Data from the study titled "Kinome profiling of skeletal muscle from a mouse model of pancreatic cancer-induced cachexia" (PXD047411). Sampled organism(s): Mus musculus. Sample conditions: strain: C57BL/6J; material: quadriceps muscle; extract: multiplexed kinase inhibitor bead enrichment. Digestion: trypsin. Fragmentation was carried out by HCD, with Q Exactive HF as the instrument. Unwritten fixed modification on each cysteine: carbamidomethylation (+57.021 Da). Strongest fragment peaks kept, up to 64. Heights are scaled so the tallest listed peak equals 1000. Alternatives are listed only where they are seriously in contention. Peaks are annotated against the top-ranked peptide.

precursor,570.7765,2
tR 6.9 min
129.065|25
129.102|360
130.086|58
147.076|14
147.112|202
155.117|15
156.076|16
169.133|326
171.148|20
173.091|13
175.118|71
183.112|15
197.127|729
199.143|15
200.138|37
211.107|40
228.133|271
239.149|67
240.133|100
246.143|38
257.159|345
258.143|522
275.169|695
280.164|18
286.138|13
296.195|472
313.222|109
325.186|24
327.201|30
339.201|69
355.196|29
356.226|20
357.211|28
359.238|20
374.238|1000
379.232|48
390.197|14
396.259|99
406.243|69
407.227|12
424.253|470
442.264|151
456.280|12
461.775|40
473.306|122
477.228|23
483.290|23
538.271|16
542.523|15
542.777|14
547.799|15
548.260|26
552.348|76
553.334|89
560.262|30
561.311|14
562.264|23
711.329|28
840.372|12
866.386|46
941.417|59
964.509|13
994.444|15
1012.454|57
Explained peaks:
129.102 → y1-H2O
130.086 → y1-NH3
147.112 → y1
183.112 → b2-NH3
200.138 → b2
257.159 → y2-H2O
258.143 → y2-NH3
275.169 → y2
390.197 → y3
477.228 → y4
548.260 → y5
562.264 → parent-NH3^2
711.329 → y6
840.372 → y7
866.386 → b8
941.417 → y8
994.444 → b9
1012.454 → y9
Candidates: {"KATEYASDQK": "99%"}
Formula: C48H77N13O19 | Precursor mass error: -6.5 ppm | Intensity explained: 34% | Bonds covered: 9 of 9 | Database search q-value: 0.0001 | Protein's organism: Mus musculus